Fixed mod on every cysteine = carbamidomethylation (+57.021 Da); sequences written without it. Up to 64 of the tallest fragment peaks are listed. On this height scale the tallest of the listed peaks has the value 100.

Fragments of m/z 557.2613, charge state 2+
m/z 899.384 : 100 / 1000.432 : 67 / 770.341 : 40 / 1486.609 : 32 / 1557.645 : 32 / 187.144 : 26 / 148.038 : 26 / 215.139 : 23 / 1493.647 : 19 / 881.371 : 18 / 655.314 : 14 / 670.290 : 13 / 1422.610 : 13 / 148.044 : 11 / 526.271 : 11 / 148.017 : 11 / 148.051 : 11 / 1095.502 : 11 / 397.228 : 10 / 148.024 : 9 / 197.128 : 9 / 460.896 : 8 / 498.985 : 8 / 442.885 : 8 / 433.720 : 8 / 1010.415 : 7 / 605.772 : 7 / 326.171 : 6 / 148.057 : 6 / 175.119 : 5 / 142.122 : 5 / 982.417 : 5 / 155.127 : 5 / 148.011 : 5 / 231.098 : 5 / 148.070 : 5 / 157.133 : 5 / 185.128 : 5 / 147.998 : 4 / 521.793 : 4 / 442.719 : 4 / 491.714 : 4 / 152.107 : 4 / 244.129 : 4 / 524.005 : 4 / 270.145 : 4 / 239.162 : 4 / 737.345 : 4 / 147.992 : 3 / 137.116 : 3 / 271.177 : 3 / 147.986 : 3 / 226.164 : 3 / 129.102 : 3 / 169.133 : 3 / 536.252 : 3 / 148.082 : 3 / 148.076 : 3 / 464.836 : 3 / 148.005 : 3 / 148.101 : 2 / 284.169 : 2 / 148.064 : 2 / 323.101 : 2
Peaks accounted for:
137.116 y1-H2O
155.127 y1
187.144 a2
197.128 b2-H2O
215.139 b2
226.164 y2
231.098 TE internal
326.171 b3-H2O
397.228 y4
491.714 y9-H2O^2
526.271 y5
655.314 y6
770.341 y7
881.371 y8-H2O
899.384 y8
982.417 y9-H2O
1000.432 y9
Matches:
1) LTEDEEGNAK(+8): very high
Mods: a heavy SILAC label on K10
Elemental formula: C38[13C]6H72N10[15N]2O21
Calculated mass: 1112.5077 Da
Explained intensity: 51%
Bonds covered: 8 of 9
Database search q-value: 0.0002
Protein match: Pyruvate dehydrogenase protein X component, mitochondrial (PDHX, O00330)
Location: 451-460
Taxon: Homo sapiens
Observed mass: 1112.508 Da

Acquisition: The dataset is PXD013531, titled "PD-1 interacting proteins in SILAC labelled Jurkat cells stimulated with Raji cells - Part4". The sample derives from Homo sapiens. Sample conditions: strain: Jurkat T cells with heavy-labelled Raji B cells; material: PD-1-OST affinity-purified complexes from cell lysate; extract: Strep-Tactin affinity purification. Proteolysis: trypsin. Instrument = Orbitrap Fusion Lumos. Fragment peaks have been charge-reduced to 1+ wherever their charge could be determined.